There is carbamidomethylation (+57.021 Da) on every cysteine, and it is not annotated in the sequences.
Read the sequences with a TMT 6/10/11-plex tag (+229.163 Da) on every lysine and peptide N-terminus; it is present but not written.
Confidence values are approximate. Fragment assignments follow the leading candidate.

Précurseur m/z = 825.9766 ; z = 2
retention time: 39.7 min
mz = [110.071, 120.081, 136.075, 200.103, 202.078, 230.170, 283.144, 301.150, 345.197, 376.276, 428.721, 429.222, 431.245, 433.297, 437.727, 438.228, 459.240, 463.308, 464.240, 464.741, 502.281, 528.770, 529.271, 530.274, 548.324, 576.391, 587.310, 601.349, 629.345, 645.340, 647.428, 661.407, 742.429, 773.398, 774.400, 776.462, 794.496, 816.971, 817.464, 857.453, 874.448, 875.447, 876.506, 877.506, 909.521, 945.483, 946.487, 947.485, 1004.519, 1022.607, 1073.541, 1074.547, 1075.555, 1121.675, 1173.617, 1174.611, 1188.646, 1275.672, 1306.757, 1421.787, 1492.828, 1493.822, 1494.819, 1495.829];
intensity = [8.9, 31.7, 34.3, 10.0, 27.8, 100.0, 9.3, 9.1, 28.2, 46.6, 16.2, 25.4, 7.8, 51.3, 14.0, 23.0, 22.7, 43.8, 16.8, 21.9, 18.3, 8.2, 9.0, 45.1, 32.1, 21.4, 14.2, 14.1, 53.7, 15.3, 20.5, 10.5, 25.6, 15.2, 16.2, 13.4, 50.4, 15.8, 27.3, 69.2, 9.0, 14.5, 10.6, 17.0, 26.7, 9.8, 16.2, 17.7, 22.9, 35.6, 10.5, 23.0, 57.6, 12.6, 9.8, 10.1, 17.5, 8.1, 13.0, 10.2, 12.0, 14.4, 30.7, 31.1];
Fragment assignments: 376.28: y1 +K, 463.31: y2 +S, 576.39: y3 +I, 647.43: y4 +A, 794.50: y5 +F, 909.52: y6 +D, 1022.61: y7 +L, 1121.68: y8 +V, 1306.76: y10 +NA, 345.20: b1 +D, 459.24: b2 +N, 530.27: b3 +A, 629.35: b4 +V, 742.43: b5 +L, 857.45: b6 +D, 1004.52: b7 +F, 1075.56: b8 +A, 1188.65: b9 +I, 1275.67: b10 +S, 431.25: a2, 502.28: a3, 601.35: a4, 816.97: prec-18^2, 817.46: prec-17^2, 120.08: immonium F, 230.17: whole tag
Suggested sequence: DNAVLDFAISK [99%]
Modifications: only the fixed ones | Formula: C69[13C]8H125N15[15N]2O22 | Monoisotopic mass: 1649.9394 Da | Precursor error: -0.5 ppm | Bonds covered: 10 of 10 | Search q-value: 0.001

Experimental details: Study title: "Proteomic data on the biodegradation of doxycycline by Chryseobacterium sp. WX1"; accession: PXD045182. The sample material stems from Chryseobacterium sp. P567. Experimental condition: strain: WX1; material: cells; time: 24 h; medium: doxycycline degradation medium. The protease used was trypsin. The measurements used Orbitrap Exploris 480 as the mass spectrometer and HCD for fragmentation.